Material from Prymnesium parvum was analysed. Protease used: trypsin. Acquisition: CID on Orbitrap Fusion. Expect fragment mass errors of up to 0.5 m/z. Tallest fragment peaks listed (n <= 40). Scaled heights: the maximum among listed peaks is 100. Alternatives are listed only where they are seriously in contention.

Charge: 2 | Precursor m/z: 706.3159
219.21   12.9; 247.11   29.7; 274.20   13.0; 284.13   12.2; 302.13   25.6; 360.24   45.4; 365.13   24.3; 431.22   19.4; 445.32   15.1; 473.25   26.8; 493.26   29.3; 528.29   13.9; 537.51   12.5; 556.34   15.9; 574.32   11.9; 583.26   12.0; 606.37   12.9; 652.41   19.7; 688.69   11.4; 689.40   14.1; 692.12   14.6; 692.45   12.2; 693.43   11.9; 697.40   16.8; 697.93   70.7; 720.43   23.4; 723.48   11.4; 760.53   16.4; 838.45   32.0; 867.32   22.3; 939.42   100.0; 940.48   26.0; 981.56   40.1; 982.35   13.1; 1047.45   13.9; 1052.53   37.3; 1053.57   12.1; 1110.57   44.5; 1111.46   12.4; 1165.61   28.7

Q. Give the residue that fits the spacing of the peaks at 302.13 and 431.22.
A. Here the gap is 129.09, a match for glutamate (E) with its residue mass of 129.04.

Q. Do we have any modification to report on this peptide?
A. No, none.

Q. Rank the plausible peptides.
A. DWENFNLQMSK
Chance of being right: 0.99

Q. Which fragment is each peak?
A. 365.13 -> y3, 493.26 -> y4, 606.37 -> y5, 720.43 -> y6, 867.32 -> y7, 981.56 -> y8, 1110.57 -> y9, 302.13 -> b2, 431.22 -> b3, 1047.45 -> b8, 284.13 -> b2-H2O, 528.29 -> b4-NH3, 274.20 -> a2, 697.40 -> precursor-H2O++, 1111.46 -> y9 13C

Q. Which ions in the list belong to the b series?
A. b2, b3 and b8.

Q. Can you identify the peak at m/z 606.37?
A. The identity of the m/z 606.37 peak is y5: the last 5 residues (LQMSK), charge 1+.

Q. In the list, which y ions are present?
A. y3, y4, y5, y6, y7, y8 and y9.